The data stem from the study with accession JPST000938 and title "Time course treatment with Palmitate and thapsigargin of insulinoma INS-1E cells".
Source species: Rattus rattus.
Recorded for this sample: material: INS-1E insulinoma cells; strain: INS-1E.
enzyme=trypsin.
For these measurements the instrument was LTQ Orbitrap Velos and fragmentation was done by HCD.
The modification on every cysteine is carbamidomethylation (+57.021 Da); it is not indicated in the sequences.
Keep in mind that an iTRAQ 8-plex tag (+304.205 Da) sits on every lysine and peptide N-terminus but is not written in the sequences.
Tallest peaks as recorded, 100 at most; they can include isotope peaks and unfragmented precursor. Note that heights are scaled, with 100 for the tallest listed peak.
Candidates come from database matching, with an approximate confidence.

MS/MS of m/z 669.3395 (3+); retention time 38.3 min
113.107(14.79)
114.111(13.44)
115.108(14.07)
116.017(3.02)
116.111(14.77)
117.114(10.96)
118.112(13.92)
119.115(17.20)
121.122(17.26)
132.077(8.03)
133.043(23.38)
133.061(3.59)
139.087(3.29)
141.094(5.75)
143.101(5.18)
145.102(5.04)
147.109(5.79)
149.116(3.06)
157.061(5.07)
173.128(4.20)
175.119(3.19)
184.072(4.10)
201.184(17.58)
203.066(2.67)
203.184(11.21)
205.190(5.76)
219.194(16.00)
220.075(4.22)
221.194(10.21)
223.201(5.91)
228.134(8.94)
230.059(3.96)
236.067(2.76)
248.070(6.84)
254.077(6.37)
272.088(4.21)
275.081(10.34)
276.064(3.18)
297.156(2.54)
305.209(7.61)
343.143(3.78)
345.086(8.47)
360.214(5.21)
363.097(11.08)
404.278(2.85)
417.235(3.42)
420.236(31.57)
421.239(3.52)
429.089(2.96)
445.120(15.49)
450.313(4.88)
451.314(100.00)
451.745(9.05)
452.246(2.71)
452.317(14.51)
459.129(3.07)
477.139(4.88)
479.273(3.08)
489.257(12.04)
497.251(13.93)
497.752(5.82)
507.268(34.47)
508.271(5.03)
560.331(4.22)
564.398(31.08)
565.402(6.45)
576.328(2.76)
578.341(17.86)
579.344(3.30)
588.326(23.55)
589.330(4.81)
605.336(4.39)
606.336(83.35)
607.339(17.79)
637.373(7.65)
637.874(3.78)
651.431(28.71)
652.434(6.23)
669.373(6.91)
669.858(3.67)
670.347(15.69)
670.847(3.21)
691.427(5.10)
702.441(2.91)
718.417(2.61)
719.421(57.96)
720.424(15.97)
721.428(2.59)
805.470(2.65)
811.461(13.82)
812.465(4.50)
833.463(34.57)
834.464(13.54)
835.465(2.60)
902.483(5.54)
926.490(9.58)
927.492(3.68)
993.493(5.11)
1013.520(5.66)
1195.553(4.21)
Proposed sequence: DSVLNCSDCSIK
Estimated probability: 99%
PTMs: only the fixed ones; Precursor mass error: -5.1 ppm; Explained intensity: 75%; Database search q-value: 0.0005
Identified fragments: 451.314 y(1), 564.398 y(2), 651.431 y(3), 811.461 y(4), 926.490 y(5), 1013.520 y(6), 420.236 b(1), 507.268 b(2), 606.336 b(3), 719.421 b(4), 833.463 b(5), 993.493 b(6), 1195.553 b(8), 489.257 b(2)-H2O, 588.326 b(3)-H2O, 479.273 a(2), 578.341 a(3), 691.427 a(4), 805.470 a(5), 203.066 internal SD, 220.075 internal CS-CO, 228.134 internal LN, 230.059 internal CS-H2O, 248.070 internal CS, 275.081 internal NC, 276.064 internal DC, 345.086 internal CSD-H2O, 363.097 internal CSD, 477.139 internal NCSD, 133.043 imm(C(cam)), 305.209 cleaved tag, 113.107 tag reporter, 114.111 tag reporter, 115.108 tag reporter, 116.111 tag reporter, 117.114 tag reporter, 118.112 tag reporter, 119.115 tag reporter, 121.122 tag reporter, 421.239 b(1) M+1, 452.317 y(1) M+1, 508.271 b(2) M+1, 565.402 y(2) M+1, 579.344 a(3) M+1, 589.330 b(3)-H2O M+1, 607.339 b(3) M+1, 652.434 y(3) M+1, 720.424 b(4) M+1, 721.428 b(4) M+2, 812.465 y(4) M+1, 834.464 b(5) M+1, 835.465 b(5) M+2, 927.492 y(5) M+1